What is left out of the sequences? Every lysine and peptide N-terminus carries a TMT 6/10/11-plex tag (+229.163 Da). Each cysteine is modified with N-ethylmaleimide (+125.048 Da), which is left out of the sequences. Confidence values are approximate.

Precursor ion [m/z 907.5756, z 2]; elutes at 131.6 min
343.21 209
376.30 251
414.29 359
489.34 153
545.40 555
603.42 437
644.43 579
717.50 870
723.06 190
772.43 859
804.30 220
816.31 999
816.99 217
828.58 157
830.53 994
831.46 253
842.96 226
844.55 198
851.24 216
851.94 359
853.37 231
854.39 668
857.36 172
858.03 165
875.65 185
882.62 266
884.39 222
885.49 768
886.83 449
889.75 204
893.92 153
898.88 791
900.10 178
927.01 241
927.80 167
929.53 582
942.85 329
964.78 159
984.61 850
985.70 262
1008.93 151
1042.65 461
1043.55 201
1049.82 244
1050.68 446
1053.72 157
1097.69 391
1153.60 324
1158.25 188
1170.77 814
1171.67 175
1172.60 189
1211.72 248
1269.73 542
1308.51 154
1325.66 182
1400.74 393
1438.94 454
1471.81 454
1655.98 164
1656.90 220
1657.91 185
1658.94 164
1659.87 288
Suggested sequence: LAMVQLVLNNLK [99%]
Modifications: only the fixed ones
Mass error: +5.6 ppm
Bond coverage: 11 of 11
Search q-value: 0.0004
Source protein: DmX-like protein 1 (Dmxl1, Q6PNC0)
Location: 2478-2489
Taxon: Mus musculus
Precursor neutral mass: 1813.137 Da
Order not fixed by the main ion series: none
Explained peaks:
343.21 209 b1
376.30 251 y1
414.29 359 b2
489.34 153 y2
545.40 555 b3
603.42 437 y3
644.43 579 b4
717.50 870 y4
723.06 190 none
772.43 859 b5
804.30 220 none
816.31 999 none
816.99 217 none
828.58 157 none
830.53 994 y5
831.46 253 y5 13C
842.96 226 none
844.55 198 none
851.24 216 none
851.94 359 none
853.37 231 none
854.39 668 none
857.36 172 none
858.03 165 none
875.65 185 none
882.62 266 none
884.39 222 none
885.49 768 b6
886.83 449 none
889.75 204 none
893.92 153 none
898.88 791 prec-H2O++
900.10 178 none
927.01 241 none
927.80 167 none
929.53 582 y6
942.85 329 none
964.78 159 none
984.61 850 b7
985.70 262 b7 13C
1008.93 151 none
1042.65 461 y7
1043.55 201 y7 13C
1049.82 244 none
1050.68 446 none
1053.72 157 none
1097.69 391 b8
1153.60 324 none
1158.25 188 none
1170.77 814 y8
1171.67 175 y8 13C
1172.60 189 none
1211.72 248 b9
1269.73 542 y9
1308.51 154 none
1325.66 182 b10
1400.74 393 y10
1438.94 454 b11
1471.81 454 y11
1655.98 164 none
1656.90 220 none
1657.91 185 none
1658.94 164 none
1659.87 288 none

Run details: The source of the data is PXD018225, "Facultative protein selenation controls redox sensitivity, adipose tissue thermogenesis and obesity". This one is from Mus musculus. Protease used: trypsin. Data were collected with CID fragmentation on LTQ Orbitrap Velos. Fragment m/z values are accurate only to about 0.5.